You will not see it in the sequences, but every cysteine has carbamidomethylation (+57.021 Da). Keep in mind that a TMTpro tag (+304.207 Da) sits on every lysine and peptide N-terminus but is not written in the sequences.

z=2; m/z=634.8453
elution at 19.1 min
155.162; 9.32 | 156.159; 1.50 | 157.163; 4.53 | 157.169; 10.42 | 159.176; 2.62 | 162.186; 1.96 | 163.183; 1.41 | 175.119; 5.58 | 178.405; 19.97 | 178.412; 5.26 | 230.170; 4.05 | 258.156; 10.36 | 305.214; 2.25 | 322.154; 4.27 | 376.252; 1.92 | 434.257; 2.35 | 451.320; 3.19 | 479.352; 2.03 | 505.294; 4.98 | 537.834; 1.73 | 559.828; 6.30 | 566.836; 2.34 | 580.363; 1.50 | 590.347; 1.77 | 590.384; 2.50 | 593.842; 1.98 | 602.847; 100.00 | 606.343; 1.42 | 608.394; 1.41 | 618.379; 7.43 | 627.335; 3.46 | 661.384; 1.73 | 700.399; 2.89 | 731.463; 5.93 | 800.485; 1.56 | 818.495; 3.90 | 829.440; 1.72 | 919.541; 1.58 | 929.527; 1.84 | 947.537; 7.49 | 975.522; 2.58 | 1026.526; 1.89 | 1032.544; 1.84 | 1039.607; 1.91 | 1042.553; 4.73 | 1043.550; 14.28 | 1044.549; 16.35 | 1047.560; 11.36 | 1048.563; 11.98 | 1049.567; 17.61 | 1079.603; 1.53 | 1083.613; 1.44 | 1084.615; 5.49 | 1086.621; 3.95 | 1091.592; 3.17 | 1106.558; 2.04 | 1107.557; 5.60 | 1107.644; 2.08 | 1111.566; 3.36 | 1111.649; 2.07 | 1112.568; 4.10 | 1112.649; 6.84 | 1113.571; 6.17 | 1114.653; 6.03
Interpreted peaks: 175.119: y1 | 258.156: y2-CH4SO | 305.214: cleaved tag | 322.154: y2 | 376.252: b1 | 505.294: b2 | 590.384: a3 | 602.847: precursor-CH4SO 2+ | 618.379: b3 | 700.399: y6-CH4SO | 731.463: b4 | 800.485: b5-H2O | 818.495: b5 | 829.440: y7-CH4SO | 919.541: a6 | 929.527: b6-H2O | 947.537: b6
Peptide: AEILSEM(ox)R, probability 0.90
PTMs: oxidation on M7; Chemical formula: C47[13C]7H94N12[15N]2O18S; Calculated monoisotopic mass: 1267.6767 Da; Precursor mass error: -0.5 ppm; Explained intensity: 42%; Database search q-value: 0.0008

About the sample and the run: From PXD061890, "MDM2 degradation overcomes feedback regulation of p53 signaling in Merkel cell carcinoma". The biological source of the sample is Homo sapiens. Enzyme: trypsin. Run on Orbitrap Fusion Lumos, fragmented with HCD.